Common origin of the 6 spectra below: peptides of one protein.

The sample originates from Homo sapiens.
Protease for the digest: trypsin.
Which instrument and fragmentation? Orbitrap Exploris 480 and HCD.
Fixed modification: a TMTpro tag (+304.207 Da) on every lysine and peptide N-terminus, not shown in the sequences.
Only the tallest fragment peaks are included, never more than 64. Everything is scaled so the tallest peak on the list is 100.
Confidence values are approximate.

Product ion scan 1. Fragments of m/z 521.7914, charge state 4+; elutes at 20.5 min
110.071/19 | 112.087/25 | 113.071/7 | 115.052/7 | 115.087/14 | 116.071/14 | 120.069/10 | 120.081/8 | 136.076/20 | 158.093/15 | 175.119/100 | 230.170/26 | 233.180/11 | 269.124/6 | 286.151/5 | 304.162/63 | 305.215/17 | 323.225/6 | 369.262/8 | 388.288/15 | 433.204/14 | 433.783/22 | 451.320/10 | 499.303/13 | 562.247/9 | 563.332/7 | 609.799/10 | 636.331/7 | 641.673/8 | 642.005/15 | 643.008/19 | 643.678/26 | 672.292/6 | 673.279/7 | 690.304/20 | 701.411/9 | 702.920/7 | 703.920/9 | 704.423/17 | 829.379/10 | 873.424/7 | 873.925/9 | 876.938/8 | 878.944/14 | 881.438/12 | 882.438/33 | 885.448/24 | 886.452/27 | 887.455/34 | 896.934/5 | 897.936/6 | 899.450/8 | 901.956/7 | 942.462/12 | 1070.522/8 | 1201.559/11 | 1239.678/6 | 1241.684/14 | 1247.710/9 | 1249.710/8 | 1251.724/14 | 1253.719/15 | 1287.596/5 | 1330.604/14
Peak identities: y1 +R = 175.12, y2 +E = 304.16, y3 +E = 433.20, y4 +E = 562.25, y5 +Q = 690.30, y9^2+ = 609.80, b1^2+ +K = 369.26, b2^2+ +E = 433.78, b3^2+ +M = 499.30, b4^2+ +Q = 563.33, y1-NH3 = 158.09, y2-H2O = 286.15, y5-H2O = 672.29, y5-NH3 = 673.28, y6-NH3 = 829.38, y7-NH3 = 942.46, y8-NH3 = 1070.52, y9-NH3 = 1201.56, y10-NH3 = 1330.60, R-NH3 immonium = 112.09, cleaved tag = 305.22
Proposed sequence: KEMQLRQEEER 0.99

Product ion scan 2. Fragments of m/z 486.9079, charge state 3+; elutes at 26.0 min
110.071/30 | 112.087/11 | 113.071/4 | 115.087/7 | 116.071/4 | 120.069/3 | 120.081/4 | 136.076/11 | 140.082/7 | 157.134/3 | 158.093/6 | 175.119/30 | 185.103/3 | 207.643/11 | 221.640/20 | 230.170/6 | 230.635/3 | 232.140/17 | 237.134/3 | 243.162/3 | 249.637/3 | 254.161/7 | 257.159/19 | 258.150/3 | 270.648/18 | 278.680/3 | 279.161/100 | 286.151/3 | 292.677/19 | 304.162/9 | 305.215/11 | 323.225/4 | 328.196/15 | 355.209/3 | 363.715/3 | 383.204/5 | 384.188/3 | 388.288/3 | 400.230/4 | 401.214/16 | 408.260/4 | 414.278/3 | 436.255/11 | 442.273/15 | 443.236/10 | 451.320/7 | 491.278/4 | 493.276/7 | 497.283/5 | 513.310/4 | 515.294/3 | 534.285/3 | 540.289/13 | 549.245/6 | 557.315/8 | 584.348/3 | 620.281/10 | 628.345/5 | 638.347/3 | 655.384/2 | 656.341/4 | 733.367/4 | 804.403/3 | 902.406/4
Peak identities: y1 +R = 175.12, y2 +E = 304.16, y3^2+ +R = 230.64, y4 +P = 557.32, y4^2+ = 279.16, b1 +M = 436.26, b2 +G = 493.28, b3 +Y = 656.34, b5 +MD = 902.41, y1-NH3 = 158.09, y2-H2O = 286.15, y3-NH3 = 443.24, y4-NH3 = 540.29, y4-NH3^2+ = 270.65, a1 = 408.26, a3 = 628.35, internal-PR = 254.16, internal-PRE = 383.20, R-NH3 immonium = 112.09, Y immonium = 136.08, cleaved tag = 305.22
Proposed sequence: MGYMDPRER 0.99

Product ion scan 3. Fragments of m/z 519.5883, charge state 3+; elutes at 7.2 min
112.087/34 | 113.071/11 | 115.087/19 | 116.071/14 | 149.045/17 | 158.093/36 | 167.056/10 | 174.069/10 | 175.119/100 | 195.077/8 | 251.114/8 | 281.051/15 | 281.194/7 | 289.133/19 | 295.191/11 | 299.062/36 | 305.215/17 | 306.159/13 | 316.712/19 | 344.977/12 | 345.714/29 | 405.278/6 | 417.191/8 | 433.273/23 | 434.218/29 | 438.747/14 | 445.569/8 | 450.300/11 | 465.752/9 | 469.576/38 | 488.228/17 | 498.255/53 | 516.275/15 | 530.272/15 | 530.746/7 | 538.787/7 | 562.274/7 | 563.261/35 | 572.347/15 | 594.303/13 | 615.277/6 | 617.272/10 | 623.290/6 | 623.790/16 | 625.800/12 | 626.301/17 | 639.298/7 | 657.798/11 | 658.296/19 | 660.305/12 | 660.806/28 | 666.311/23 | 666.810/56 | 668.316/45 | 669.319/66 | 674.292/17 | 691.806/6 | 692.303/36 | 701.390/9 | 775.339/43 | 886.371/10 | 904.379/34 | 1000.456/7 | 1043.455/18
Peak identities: y1 +R = 175.12, y2 +M = 306.16, y3 +Q = 434.22, y4 +E = 563.26, y5 +E = 692.30, b1 +Q = 433.27, b2^2+ +R = 295.19, b6^2+ = 562.27, b7^2+ +Q = 626.30, y1-NH3 = 158.09, y2-NH3 = 289.13, y3-NH3 = 417.19, y5-H2O = 674.29, y6-CH4SO = 775.34, y7-CH4SO = 904.38, b2-NH3 = 572.35, b3-NH3 = 701.39, a1 = 405.28, parent-CH4SO^3+ = 498.26, R-NH3 immonium = 112.09, cleaved tag = 305.22
Proposed sequence: QREM(+15.99)EEQMR 0.99

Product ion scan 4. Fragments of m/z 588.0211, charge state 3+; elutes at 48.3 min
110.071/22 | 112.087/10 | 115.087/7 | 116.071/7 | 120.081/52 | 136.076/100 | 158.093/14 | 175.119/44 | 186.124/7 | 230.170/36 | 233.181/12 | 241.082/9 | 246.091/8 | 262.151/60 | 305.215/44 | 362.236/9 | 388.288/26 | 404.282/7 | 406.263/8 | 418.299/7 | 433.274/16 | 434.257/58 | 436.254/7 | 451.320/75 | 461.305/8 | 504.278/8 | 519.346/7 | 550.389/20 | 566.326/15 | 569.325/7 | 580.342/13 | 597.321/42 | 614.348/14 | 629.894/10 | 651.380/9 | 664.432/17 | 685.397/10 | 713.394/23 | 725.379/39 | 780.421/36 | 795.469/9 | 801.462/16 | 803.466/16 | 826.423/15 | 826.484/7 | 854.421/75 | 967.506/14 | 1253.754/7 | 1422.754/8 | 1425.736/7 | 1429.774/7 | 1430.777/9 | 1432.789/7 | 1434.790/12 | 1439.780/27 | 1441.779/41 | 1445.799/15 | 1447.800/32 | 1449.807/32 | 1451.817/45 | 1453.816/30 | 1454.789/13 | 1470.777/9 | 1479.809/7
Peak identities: y1 +R = 175.12, y2 +S = 262.15, y4 +LE = 504.28, y8 = 1253.75, b1 +G = 362.24, b3 +FG = 566.33, b4 +F = 713.39, b5 +I = 826.48, b6^2+ +K = 629.89, y1-NH3 = 158.09, a4 = 685.40, R-NH3 immonium = 112.09, F immonium = 120.08, cleaved tag = 305.22
Proposed sequence: GFGFIKLESR 0.99

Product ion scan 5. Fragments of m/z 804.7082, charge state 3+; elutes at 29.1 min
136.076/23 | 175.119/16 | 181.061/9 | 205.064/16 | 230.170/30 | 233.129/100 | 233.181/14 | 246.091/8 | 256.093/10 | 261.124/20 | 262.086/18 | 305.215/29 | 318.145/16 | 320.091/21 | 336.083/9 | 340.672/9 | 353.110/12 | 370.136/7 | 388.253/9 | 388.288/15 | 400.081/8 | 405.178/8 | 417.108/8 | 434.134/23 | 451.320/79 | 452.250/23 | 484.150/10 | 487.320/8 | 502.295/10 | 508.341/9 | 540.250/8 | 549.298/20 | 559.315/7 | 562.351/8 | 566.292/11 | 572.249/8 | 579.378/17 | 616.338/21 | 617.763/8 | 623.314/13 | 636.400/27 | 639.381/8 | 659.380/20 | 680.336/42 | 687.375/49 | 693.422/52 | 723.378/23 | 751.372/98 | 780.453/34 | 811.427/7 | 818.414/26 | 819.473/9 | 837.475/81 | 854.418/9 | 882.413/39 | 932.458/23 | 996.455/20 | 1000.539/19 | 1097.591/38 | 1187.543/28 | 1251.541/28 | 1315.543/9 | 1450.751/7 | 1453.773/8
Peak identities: y1 +K = 451.32, y2 +Q = 579.38, y3 +G = 636.40, y4 +G = 693.42, y5 +S = 780.45, y6 +G = 837.48, y7 +Y = 1000.54, y8 +P = 1097.59, y8^2+ = 549.30, b1 +M(+15.99) = 452.25, b3 +GG = 566.29, b4 +G = 623.31, b5 +G = 680.34, b6 +A = 751.37, b7 +M = 882.41, b8 +N = 996.46, b11 +M(+15.99)GD = 1315.54, y2-NH3 = 562.35, b3-CH4SO = 502.30, b4-CH4SO = 559.32, b5-CH4SO = 616.34, b6-CH4SO = 687.38, b7-CH4SO = 818.41, b8-CH4SO = 932.46, b11-CH4SO = 1251.54, a6 = 723.38, a7 = 854.42, internal-M(+15.99)G = 205.06, internal-PY-CO = 233.13, internal-MN = 246.09, internal-PY = 261.12, internal-NM(+15.99) = 262.09, internal-PYG = 318.15, internal-M(+15.99)GD = 320.09, internal-PYGS = 405.18, internal-NM(+15.99)GD = 434.13, Y immonium = 136.08, cleaved tag = 305.22
Proposed sequence: M(+15.99)GGGGAMNM(+15.99)GDPYGSGGQK 0.99

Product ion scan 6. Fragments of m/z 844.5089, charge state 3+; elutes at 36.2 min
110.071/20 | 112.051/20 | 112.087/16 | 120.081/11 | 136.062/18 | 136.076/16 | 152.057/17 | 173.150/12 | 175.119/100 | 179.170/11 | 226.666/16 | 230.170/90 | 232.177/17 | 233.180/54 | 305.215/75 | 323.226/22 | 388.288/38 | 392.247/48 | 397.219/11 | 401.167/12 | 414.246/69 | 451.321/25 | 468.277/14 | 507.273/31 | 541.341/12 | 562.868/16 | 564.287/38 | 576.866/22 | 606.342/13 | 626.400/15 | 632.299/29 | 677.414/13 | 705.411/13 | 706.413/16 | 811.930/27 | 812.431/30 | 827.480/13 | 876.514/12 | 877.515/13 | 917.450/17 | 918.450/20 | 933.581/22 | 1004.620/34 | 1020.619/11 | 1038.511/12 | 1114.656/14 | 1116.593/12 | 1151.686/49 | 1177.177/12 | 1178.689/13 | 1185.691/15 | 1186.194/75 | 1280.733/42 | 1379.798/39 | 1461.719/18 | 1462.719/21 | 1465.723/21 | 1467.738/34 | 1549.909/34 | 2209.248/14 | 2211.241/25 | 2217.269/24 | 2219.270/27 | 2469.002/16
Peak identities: y1 +R = 175.12, y4 +PAA = 414.25, y6 +SK = 933.58, y7 +A = 1004.62, y8 +F = 1151.69, y9 +E = 1280.73, y10 +V = 1379.80, y12 +GI = 1549.91, b1 +S = 392.25, b6^2+ = 576.87, b7^2+ +V = 626.40, y4-NH3 = 397.22, R-NH3 immonium = 112.09, F immonium = 120.08, cleaved tag = 305.22
Proposed sequence: STGKGIVEFASKPAAR 0.99

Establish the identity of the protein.
Splicing factor, proline- and glutamine-rich (SFPQ, P23246).

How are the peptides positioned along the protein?
GFGFIKLESR (333-342), STGKGIVEFASKPAAR (410-425), KEMQLRQEEER (561-571), QREMEEQMR (582-590), MGYMDPRER (600-608), MGGGGAMNMGDPYGSGGQK (612-630).

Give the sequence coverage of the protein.
74 out of 707 residues (10%).